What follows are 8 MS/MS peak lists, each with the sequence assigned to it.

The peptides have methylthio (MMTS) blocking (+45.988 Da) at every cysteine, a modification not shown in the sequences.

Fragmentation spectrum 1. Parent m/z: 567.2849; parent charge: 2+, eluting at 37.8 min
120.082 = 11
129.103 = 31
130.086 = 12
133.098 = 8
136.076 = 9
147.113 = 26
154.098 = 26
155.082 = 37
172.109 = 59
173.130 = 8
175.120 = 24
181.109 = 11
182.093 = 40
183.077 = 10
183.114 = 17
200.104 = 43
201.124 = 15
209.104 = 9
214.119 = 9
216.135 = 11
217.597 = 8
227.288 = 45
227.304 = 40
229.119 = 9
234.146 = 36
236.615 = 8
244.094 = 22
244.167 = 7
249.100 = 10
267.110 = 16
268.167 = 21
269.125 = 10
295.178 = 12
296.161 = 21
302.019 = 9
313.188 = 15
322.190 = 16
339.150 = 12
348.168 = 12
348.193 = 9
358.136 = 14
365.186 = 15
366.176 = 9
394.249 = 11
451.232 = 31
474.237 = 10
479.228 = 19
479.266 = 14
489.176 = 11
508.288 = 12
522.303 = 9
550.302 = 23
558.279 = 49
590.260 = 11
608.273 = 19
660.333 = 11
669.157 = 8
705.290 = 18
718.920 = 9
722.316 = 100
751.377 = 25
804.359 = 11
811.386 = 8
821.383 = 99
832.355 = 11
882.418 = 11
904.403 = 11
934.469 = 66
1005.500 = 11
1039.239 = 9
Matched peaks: 147.11 is y1 | 234.15 is y2 | 365.19 is y3 | 479.23 is y4 | 608.27 is y5 | 722.32 is y6 | 821.38 is y7 | 934.47 is y8 | 1005.50 is y9 | 200.10 is b2 | 313.19 is b3 | 129.10 is y1-18 | 130.09 is y1-17 | 216.14 is y2-18 | 590.26 is y5-18 | 705.29 is y6-17 | 804.36 is y7-17 | 182.09 is b2-18 | 183.08 is b2-17 | 295.18 is b3-18 | 296.16 is b3-17 | 394.25 is b4-18 | 508.29 is b5-18 | 751.38 is b7-18 | 882.42 is b8-18 | 172.11 is a2 | 558.28 is p-18^2 | 214.12 is int(VN) | 244.09 is int(NE) | 358.14 is int(NEN) | 489.18 is int(NENM)
Likeliest peptide: QAIVNENMSK (99%)
Error: +0.5 ppm; Precursor neutral mass: 1132.555 Da

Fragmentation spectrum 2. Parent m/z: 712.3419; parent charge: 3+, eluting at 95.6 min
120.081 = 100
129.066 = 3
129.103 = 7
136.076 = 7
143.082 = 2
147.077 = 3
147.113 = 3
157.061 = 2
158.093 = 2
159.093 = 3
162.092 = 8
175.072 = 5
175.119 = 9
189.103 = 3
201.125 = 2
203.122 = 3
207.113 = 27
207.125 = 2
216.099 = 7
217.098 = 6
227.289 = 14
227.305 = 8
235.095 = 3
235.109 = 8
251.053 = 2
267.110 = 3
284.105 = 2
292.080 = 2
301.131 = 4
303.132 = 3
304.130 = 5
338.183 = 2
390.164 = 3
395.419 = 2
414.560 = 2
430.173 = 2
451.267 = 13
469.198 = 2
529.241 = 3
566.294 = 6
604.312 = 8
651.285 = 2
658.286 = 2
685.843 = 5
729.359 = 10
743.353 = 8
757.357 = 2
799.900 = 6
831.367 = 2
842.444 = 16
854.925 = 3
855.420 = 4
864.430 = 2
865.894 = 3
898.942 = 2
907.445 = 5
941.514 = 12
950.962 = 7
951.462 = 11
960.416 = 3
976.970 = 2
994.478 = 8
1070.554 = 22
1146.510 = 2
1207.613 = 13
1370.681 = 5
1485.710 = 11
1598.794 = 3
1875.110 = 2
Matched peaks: 175.12 is y1 | 338.18 is y2 | 451.27 is y3 | 566.29 is y4 | 729.36 is y5 | 842.44 is y6 | 941.51 is y7 | 1070.55 is y8 | 1207.61 is y9 | 604.31 is y9^2 | 1370.68 is y10 | 685.84 is y10^2 | 1485.71 is y11 | 743.35 is y11^2 | 1598.79 is y12 | 799.90 is y12^2 | 907.45 is y14^2 | 950.96 is y15^2 | 994.48 is y16^2 | 235.11 is b2 | 158.09 is y1-17 | 854.93 is y13-18^2 | 855.42 is y13-17^2 | 217.10 is b2-18 | 304.13 is b3-18 | 207.11 is a2 | 147.08 is int(SS-28) | 157.06 is int(SS-18) | 175.07 is int(SS) | 216.10 is int(SQ) | 267.11 is int(HE) | 301.13 is int(YH) | 303.13 is int(SSQ) | 390.16 is int(SSSQ) | 430.17 is int(YHE) | 529.24 is int(IDYH) | 120.08 is imm(F) | 136.08 is imm(Y) | 951.46 is y15^2 iso1
Likeliest peptide: FSSSQIDYHEVIYDLYR (99%)
Error: +1.5 ppm; Precursor neutral mass: 2134.004 Da

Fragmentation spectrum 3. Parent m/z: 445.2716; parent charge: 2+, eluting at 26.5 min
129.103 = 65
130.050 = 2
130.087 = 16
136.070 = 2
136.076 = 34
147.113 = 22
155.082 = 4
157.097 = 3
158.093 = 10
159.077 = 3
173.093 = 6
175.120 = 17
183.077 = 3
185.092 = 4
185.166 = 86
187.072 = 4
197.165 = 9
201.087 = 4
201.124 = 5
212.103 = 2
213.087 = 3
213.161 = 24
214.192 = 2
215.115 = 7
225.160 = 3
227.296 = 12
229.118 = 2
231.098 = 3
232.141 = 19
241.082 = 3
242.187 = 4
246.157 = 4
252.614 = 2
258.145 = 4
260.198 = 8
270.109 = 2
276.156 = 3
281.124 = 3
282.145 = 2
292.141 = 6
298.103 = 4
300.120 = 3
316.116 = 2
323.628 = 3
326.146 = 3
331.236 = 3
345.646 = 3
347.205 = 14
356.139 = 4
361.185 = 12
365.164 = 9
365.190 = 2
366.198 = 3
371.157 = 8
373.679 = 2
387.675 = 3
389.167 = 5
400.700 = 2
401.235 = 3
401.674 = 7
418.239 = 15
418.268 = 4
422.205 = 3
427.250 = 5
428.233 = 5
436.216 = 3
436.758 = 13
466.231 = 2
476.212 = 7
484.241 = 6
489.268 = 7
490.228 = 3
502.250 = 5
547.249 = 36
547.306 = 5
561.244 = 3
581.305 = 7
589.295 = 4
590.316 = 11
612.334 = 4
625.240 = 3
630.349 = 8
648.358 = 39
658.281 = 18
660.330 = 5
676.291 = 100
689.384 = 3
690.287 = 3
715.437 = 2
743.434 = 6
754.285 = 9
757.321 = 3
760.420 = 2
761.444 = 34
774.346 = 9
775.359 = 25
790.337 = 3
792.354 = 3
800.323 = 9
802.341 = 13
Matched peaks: 147.11 is y1 | 260.20 is y2 | 331.24 is y3 | 418.27 is y4 | 547.31 is y5 | 648.36 is y6 | 761.44 is y7 | 242.19 is b2 | 630.35 is b6 | 743.43 is b7 | 129.10 is y1-18 | 130.09 is y1-17 | 201.12 is y4-17^2 | 225.16 is b2-17 | 612.33 is b6-18 | 214.19 is a2 | 715.44 is a7 | 436.76 is p-17^2
Likeliest peptide: KLTESALK (99%)
Error: +0.7 ppm; Precursor neutral mass: 888.529 Da

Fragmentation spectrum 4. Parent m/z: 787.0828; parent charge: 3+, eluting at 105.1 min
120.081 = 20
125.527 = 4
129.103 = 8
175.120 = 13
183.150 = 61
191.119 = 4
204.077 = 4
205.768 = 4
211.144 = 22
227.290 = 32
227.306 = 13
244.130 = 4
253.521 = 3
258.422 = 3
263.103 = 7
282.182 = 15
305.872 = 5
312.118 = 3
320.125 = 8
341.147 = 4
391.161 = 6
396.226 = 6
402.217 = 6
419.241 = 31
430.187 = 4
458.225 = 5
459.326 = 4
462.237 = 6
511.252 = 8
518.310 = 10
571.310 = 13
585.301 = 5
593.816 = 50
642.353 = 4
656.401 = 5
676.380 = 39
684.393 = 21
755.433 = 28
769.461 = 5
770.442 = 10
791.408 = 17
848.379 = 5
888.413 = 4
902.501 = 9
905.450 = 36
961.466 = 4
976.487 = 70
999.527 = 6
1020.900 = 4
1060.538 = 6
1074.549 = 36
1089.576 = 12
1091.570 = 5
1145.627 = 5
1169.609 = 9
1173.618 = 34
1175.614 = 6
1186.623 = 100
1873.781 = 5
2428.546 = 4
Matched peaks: 175.12 is y1 | 419.24 is y3 | 518.31 is y4 | 676.38 is y6 | 791.41 is y7 | 905.45 is y8 | 976.49 is y9 | 1089.58 is y10 | 1186.62 is y11 | 593.82 is y11^2 | 244.13 is b2 | 458.23 is b4 | 571.31 is b5 | 684.39 is b6 | 755.43 is b7 | 902.50 is b8 | 1074.55 is b10 | 1173.62 is b11 | 402.22 is y3-17 | 585.30 is y11-17^2 | 341.15 is b3-18 | 656.40 is a6 | 1145.63 is a11 | 183.15 is int(PI-28) | 211.14 is int(PI) | 263.10 is int(FD) | 282.18 is int(PIA) | 320.13 is int(FDG) | 391.16 is int(AFDG) | 396.23 is int(PIAN) | 511.25 is int(PIAND) | 120.08 is imm(F)
Likeliest peptide: KDDVLLAFDGVPIANDGTVPFR (99%)
Error: +2.0 ppm; Precursor neutral mass: 2358.227 Da

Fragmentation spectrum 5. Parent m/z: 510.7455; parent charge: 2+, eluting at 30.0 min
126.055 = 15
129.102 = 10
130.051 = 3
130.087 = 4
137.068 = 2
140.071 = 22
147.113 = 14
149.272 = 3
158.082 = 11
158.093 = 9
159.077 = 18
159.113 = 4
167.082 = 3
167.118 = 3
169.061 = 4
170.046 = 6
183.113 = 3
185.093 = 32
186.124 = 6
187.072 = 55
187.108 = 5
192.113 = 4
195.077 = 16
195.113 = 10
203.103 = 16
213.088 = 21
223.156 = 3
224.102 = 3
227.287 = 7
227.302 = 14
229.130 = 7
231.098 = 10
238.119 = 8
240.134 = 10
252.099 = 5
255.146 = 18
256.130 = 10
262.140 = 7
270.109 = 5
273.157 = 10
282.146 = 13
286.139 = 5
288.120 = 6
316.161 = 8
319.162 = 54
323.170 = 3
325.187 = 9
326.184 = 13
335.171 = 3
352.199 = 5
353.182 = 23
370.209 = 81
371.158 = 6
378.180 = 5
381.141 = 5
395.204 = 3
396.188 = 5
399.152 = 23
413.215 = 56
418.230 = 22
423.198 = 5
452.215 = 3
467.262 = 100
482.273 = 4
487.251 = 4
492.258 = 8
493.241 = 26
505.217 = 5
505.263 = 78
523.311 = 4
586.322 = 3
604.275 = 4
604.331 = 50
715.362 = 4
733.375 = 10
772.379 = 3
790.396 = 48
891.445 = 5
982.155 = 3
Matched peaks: 147.11 is y1 | 262.14 is y2 | 319.16 is y3 | 418.23 is y4 | 505.26 is y5 | 604.33 is y6 | 733.38 is y7 | 790.40 is y8 | 891.45 is y9 | 231.10 is b2 | 288.12 is b3 | 129.10 is y1-18 | 130.09 is y1-17 | 487.25 is y5-18 | 586.32 is y6-18 | 715.36 is y7-18 | 772.38 is y8-18 | 213.09 is b2-18 | 270.11 is b3-18 | 399.15 is b4-18 | 203.10 is a2 | 286.14 is int(GEV)
Likeliest peptide: ETGEVSVGDK (99%)
Error: -0.7 ppm; Precursor neutral mass: 1019.476 Da

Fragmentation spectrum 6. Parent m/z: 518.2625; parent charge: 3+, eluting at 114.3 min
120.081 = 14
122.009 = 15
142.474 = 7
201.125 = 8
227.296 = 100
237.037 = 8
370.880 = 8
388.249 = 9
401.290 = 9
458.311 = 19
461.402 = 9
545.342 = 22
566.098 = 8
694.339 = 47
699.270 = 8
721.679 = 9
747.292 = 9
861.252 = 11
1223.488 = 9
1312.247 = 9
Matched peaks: 401.29 is y3 | 458.31 is y4 | 545.34 is y5 | 694.34 is y6 | 201.13 is a2
Likeliest peptide: VETELSSICSGILR (90%)
Error: +1.3 ppm; From protein: 14-3-3-like protein G-BOX factor 14 kappa (GRF8, P48348); Precursor neutral mass: 1551.766 Da

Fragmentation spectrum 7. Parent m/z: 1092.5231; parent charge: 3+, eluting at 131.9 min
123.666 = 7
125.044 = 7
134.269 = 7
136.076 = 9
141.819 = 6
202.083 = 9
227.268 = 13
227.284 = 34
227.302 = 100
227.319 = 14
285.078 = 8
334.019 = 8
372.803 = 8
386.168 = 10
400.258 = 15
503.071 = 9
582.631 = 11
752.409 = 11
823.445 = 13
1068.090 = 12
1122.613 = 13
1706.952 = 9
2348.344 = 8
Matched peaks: 400.26 is y4 | 752.41 is y7 | 823.45 is y8 | 1122.61 is y10 | 1068.09 is y20^2 | 202.08 is b2 | 386.17 is b4-18 | 136.08 is imm(Y)
Likeliest peptide: SNTTYCYDFPLAFGTALELLWASQHPGVK (90%)
Error: +0.2 ppm; Precursor neutral mass: 3274.547 Da

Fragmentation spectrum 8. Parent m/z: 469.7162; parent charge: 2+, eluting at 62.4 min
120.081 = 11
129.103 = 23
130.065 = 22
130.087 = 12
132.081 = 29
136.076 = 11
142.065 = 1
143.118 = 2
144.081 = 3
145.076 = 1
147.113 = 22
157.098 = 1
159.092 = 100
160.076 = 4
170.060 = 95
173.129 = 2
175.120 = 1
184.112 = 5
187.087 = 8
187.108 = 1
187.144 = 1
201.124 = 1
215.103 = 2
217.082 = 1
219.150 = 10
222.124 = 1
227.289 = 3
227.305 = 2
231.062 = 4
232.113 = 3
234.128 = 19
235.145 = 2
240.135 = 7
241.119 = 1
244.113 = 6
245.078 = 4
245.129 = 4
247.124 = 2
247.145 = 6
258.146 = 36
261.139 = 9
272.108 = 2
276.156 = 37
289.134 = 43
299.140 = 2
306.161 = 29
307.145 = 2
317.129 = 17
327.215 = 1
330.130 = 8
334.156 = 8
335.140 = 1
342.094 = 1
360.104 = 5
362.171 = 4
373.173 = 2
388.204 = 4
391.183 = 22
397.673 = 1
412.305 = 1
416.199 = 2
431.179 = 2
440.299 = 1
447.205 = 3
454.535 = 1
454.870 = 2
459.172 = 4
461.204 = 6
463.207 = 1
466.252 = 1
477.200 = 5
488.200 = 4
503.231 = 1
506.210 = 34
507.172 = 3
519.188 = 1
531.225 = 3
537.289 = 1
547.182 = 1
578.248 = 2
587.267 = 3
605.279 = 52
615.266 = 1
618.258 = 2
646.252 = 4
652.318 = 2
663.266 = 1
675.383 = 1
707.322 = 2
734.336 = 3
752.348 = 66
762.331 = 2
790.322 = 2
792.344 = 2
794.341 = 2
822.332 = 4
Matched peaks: 147.11 is y1 | 276.16 is y2 | 391.18 is y3 | 506.21 is y4 | 605.28 is y5 | 752.35 is y6 | 334.16 is b2 | 129.10 is y1-18 | 130.09 is y1-17 | 258.15 is y2-18 | 373.17 is y3-18 | 488.20 is y4-18 | 587.27 is y5-18 | 734.34 is y6-18 | 306.16 is a2 | 461.20 is p-17^2 | 187.11 is int(VD-28) | 215.10 is int(VD) | 217.08 is int(DE-28) | 219.15 is int(FV-28) | 231.06 is int(DD) | 245.08 is int(DE) | 247.15 is int(FV) | 330.13 is int(VDD) | 342.09 is int(DDE-18) | 360.10 is int(DDE) | 362.17 is int(FVD) | 459.17 is int(VDDE) | 477.20 is int(FVDD) | 120.08 is imm(F) | 159.09 is imm(W)
Likeliest peptide: WFVDDEK (99%)
Error: -0.3 ppm; Precursor neutral mass: 937.418 Da

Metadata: The sample was taken from Arabidopsis thaliana. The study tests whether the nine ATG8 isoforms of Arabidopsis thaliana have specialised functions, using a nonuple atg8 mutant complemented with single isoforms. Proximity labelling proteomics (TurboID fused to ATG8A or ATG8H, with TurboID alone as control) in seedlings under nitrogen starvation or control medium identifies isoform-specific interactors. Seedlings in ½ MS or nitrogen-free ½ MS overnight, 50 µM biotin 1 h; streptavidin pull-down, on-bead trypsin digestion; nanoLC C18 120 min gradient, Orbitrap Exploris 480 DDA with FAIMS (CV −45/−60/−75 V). The sample: strain: Col-0; material: seedlings, 7-day-old; extract: streptavidin pull-down of biotinylated proteins, on-bead trypsin digest. Enzymatic digestion was performed using trypsin. These are HCD spectra acquired on Orbitrap Exploris 480.